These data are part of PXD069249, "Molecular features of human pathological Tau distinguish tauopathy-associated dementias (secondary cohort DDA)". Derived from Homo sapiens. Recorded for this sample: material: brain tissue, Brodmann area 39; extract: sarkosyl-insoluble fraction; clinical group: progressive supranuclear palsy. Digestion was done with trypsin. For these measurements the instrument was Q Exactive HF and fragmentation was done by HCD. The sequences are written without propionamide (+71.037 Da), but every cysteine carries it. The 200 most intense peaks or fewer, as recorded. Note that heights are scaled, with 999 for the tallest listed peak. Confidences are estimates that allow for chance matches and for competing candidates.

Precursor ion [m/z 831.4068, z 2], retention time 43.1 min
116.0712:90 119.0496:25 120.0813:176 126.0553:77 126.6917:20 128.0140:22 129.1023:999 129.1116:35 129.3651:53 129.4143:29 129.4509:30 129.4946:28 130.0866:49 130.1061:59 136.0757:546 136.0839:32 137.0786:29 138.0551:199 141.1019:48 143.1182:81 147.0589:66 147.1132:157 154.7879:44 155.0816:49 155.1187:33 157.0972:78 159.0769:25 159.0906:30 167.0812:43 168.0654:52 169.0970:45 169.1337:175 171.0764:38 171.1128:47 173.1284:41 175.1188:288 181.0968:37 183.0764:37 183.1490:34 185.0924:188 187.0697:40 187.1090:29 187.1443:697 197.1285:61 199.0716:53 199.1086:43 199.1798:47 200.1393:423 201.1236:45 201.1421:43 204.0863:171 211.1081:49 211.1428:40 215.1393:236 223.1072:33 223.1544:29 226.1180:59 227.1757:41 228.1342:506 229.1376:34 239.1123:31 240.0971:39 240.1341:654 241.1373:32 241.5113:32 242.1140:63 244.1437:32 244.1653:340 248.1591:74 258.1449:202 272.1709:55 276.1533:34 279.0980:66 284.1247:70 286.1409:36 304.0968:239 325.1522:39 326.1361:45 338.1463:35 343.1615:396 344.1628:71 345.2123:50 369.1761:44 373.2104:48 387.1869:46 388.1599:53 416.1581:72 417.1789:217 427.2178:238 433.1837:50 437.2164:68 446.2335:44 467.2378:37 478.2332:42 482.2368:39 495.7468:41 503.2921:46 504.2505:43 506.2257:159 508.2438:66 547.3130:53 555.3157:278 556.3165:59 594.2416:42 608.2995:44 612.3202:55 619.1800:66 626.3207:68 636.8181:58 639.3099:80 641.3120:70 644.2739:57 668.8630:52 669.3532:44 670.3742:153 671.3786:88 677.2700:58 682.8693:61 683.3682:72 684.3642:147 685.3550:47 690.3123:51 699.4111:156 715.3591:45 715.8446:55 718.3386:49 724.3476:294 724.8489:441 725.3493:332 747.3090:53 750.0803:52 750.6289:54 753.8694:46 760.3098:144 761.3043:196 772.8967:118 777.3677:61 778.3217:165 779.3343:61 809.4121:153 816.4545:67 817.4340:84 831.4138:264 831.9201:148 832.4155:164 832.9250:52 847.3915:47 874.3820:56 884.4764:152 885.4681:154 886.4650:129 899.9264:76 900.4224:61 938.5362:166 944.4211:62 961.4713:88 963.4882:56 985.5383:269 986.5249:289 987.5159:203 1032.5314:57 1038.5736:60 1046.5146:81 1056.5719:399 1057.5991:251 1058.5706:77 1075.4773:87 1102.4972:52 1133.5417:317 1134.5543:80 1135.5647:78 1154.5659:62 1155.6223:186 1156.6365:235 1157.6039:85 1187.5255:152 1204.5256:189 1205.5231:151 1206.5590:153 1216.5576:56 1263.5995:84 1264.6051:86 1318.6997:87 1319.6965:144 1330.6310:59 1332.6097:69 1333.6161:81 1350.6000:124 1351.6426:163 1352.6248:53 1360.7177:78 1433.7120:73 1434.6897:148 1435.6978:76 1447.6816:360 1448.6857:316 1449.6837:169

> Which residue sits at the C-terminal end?
Proline, symbol P.

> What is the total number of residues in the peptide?
A total of 15 residues.

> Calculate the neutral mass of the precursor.
With 1.00728 as the proton mass, (m/z − 1.00728) × 2 = 1660.799 Da.

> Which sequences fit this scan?
1. TLPSGCFNTPSIEKP | fairly high

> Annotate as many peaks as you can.
187.1443 is a2 | 724.8489 is y13^2 iso1 | 1447.6816 is y13 | 244.1653 is y2 | 725.3493 is y13^2 iso2 | 1448.6857 is y13 iso1 | 724.3476 is y13^2 | 555.3157 is y5-H2O | 831.4138 is p^2 | 427.2178 is internal PSIE | 215.1393 is b2 | 120.0813 is immonium F | 1449.6837 is y13 iso2 | 832.4155 is p^2 iso2 | 885.4681 is y8 | 670.3742 is y6 | 1206.5590 is y10 | 831.9201 is p^2 iso1 | 886.4650 is y8 iso1 | 116.0712 is y1 | 671.3786 is y6 iso1 | 1264.6051 is y11 iso1 | 1263.5995 is y11 | 1333.6161 is y12-NH3 | 416.1581 is internal PSGC | 1332.6097 is y12-H2O | 242.1140 is internal PSG | 197.1285 is b2-H2O | 777.3677 is b7 | 556.3165 is y5-H2O iso1 | 677.2700 is internal PSGCFN | 1032.5314 is y9 | 874.3820 is b8-NH3 | 715.8446 is y13-NH3^2 | 373.2104 is y3 | 286.1409 is internal TPS
Another precursor seems to contribute: NLDYVATSIHEAVTK [z=2] - 147.1132 is y1 | 228.1342 is b2 | 248.1591 is y2 | 343.1615 is b3 | 506.2257 is b4 | 684.3642 is y6 | 884.4764 is y8 | 1056.5719 is y10 | 1318.6997 is y12